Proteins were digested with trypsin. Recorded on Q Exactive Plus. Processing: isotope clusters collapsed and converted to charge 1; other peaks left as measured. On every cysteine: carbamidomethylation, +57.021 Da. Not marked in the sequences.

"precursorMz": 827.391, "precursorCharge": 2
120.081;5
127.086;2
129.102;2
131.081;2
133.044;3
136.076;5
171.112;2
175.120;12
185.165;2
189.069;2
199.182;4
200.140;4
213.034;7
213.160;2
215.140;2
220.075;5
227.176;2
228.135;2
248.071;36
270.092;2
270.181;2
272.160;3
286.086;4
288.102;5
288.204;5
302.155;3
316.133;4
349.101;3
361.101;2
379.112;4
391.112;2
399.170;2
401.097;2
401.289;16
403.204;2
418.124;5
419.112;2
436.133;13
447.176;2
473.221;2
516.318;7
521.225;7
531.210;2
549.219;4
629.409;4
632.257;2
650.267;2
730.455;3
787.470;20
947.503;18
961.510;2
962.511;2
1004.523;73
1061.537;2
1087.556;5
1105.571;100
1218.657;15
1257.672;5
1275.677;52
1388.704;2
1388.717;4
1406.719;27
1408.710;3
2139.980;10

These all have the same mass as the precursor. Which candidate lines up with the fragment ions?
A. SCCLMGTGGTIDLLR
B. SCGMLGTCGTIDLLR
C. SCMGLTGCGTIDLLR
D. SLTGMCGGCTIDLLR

C, namely SCMGLTGCGTIDLLR. The matched b and y ions number 9 for A, 14 for B, 17 for C and 9 for D.

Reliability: 99%
Explained peaks: 133.044 imm(C(cam)); 171.112 internal GL; 175.120 y1; 189.069 internal MG; 199.182 internal LL-CO; 215.140 internal LT; 220.075 a2; 227.176 internal LL; 248.071 b2; 272.160 internal GLT; 288.204 y2; 302.155 internal MGL; 349.101 internal CMG; 361.101 b3-H2O; 379.112 b3; 401.289 y3; 403.204 internal MGLT; 418.124 b4-H2O; 436.133 b4; 516.318 y4; 521.225 a5; 531.210 b5-H2O; 549.219 b5; 632.257 b6-H2O; 650.267 b6; 730.455 y6; 787.470 y7; 947.503 y8; 1004.523 y9; 1087.556 y10-H2O; 1105.571 y10; 1218.657 y11; 1257.672 y12-H2O; 1275.677 y12; 1388.704 y13-H2O; 1406.719 y13